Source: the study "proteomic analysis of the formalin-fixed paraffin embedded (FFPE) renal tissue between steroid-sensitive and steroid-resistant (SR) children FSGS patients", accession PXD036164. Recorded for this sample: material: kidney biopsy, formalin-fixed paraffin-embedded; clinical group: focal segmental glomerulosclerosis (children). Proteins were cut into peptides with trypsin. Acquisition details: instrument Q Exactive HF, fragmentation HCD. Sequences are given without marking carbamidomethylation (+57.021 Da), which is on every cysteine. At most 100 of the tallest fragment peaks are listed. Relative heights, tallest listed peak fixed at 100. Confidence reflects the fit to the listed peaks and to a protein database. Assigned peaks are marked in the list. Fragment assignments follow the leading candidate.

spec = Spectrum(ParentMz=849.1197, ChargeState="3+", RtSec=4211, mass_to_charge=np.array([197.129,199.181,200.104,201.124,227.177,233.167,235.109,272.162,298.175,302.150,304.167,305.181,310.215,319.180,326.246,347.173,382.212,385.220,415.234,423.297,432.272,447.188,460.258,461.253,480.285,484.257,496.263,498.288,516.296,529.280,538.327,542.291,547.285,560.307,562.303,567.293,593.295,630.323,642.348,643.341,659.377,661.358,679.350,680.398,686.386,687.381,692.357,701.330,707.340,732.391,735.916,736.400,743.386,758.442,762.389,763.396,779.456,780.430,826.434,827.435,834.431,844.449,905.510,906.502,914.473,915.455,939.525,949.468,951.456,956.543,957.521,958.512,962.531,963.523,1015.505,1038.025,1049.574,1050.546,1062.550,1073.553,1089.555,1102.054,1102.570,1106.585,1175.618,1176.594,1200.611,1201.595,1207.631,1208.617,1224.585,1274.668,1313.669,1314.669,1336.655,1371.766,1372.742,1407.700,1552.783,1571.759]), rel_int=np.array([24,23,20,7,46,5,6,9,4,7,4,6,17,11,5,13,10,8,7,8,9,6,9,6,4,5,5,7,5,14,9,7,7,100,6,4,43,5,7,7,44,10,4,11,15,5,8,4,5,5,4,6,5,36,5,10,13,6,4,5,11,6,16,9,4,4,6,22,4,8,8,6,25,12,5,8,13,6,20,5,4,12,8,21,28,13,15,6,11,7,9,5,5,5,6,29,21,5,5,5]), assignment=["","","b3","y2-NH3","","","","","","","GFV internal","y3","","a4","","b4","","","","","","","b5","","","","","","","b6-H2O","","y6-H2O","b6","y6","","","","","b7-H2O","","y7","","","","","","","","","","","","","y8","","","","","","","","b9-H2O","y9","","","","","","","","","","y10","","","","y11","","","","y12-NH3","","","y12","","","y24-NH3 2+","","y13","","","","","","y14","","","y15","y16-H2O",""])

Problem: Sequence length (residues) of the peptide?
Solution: 26 residues in total.

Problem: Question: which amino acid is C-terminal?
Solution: Residue: lysine (K).

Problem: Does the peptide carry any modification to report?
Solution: None to report.

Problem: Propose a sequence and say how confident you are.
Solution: {"GAAFLSITTIYAETGSGFVVPSASAK": "near certain"}

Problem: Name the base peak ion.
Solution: Peak at m/z 560.307, assigned y6: the last 6 residues (PSASAK), charge 1+.